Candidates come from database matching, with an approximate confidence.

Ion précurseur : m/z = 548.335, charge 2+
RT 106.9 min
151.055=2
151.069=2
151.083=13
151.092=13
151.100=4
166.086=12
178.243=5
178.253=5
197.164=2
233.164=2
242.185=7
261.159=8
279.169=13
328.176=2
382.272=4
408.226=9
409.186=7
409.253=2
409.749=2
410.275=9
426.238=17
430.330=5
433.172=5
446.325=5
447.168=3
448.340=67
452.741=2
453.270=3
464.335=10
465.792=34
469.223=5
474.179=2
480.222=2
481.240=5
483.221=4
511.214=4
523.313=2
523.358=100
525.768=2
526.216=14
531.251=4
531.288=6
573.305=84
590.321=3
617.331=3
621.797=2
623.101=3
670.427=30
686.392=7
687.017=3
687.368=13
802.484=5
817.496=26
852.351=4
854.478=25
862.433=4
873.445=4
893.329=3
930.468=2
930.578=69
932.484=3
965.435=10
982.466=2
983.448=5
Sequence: KLPALFFLF
Chance of being right: 65%
Competing matches: KLPAIFFLF (35%)
I/L variants: identical fragment masses.
Assigned peaks, taking the likeliest candidate:
ion	m/z
y1	166.086
b2	242.185
y2-H2O	261.159
y2	279.169
y3-H2O	408.226
b7^2+	409.253
b4	410.275
y3	426.238
b8^2+	465.792
b5	523.358
y4	573.305
b6	670.427
y5	686.392
b7	817.496
y7	854.478
b8	930.578

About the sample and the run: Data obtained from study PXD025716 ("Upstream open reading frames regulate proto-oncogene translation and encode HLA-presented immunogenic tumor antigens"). Sample source (organism): Homo sapiens. Experimental condition: material: CD34-enriched hematopoietic progenitor cells from mobilized blood; clinical group: benign (no hematological malignancy); extract: HLA class I peptides (W6/32 immunoaffinity); method: nano-LC-MS/MS, Orbitrap Fusion Lumos, CID, positive. The analysis was done without digesting the sample with a protease. Fragmentation mode: CID.